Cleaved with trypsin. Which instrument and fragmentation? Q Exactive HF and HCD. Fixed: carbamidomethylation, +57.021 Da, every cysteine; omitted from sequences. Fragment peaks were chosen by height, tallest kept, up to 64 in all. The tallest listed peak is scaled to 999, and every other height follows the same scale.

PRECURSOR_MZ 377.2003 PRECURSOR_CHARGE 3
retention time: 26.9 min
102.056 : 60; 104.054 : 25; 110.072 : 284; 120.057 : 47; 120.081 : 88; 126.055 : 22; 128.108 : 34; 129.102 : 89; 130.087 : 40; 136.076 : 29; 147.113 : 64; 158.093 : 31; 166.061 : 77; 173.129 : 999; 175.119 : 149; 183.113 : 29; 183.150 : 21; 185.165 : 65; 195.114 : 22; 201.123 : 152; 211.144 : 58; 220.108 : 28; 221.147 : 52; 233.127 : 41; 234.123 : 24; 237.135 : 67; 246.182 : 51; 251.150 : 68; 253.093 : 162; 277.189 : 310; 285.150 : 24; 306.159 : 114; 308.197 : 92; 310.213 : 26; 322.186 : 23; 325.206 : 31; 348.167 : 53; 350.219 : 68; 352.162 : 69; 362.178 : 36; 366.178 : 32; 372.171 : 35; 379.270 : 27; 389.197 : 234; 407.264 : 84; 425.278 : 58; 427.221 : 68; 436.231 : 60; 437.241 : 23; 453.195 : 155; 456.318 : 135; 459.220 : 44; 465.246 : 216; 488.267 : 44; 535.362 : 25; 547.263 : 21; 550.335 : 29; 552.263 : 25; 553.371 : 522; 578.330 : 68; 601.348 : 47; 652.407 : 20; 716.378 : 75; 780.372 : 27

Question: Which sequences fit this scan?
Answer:
* LVHDLVM[+15.9949]MR	fairly confident, 95%
* LVHDLVMM[+15.9949]R	doubtful, 5%
The peaks do not settle the modification site.

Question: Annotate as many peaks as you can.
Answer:
110.072 immonium H
389.197 y3-CH4SO
465.246 b4
453.195 y3
175.119 y1
306.159 y2
716.378 y6-CH4SO
352.162 internal VHD
427.221 y7-CH4SO++
578.330 b5
350.219 b3
185.165 a2
601.348 y5-CH4SO
488.267 y4-CH4SO
459.220 y7++
233.127 b4++
366.178 internal HDL
158.093 y1-NH3
550.335 a5
780.372 y6
552.263 y4
104.054 immonium M